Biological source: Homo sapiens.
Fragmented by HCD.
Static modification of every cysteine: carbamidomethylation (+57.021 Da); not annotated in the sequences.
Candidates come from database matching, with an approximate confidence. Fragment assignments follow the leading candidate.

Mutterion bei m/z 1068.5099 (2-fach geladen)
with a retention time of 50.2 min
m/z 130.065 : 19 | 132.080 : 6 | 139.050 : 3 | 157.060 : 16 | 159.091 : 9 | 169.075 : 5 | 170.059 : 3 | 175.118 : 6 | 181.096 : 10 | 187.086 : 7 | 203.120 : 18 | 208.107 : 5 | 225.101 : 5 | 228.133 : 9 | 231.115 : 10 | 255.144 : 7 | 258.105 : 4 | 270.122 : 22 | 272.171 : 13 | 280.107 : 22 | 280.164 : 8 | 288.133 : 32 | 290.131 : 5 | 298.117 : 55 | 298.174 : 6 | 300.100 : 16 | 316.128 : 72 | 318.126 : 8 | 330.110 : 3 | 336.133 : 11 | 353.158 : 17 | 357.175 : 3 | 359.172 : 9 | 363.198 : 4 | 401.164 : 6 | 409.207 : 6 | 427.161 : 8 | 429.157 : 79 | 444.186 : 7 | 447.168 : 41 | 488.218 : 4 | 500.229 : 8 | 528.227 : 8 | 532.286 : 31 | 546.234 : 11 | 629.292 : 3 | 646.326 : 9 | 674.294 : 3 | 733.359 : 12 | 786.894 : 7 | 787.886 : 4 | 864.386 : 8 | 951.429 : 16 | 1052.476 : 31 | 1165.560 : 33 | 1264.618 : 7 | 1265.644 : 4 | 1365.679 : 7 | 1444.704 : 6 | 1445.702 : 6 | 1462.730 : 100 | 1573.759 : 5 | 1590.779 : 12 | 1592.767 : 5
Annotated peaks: {"y13": 1462.73, "b3-H2O": 429.16, "b2": 316.13, "b2-H2O": 298.12, "b3": 447.17, "y10": 1165.56, "a2": 288.13, "y9": 1052.48, "y4": 532.29, "int MV-CO": 203.12, "y8": 951.43, "y2": 272.17, "y6": 733.36, "y14": 1590.78, "b4": 546.23, "int MV": 231.12, "int VQ": 228.13, "y5": 646.33, "W immonium": 159.09, "int MVQ": 359.17, "b4-H2O": 528.23, "int WM": 318.13, "int PTV-H2O": 280.16, "y12": 1365.68, "y14-H2O^2": 786.89, "y2-NH3": 255.14, "y11": 1264.62, "y1": 175.12, "y13-NH3": 1445.70, "int PTV": 298.17, "y14-NH3": 1573.76, "int WM-CO": 290.13, "b5": 674.29}
Shortlist: {"Q(deam)WMVQPTVITSMSNPYPR": "confident"}
Modified residues: deamidation on Q1; Molecular formula: C95H146N24O28S2; Error: -6.0 ppm; Protein: Fos-related antigen 2 (FOSL2, P15408); Position in protein: 61-78; Measured neutral mass: 2135.005 Da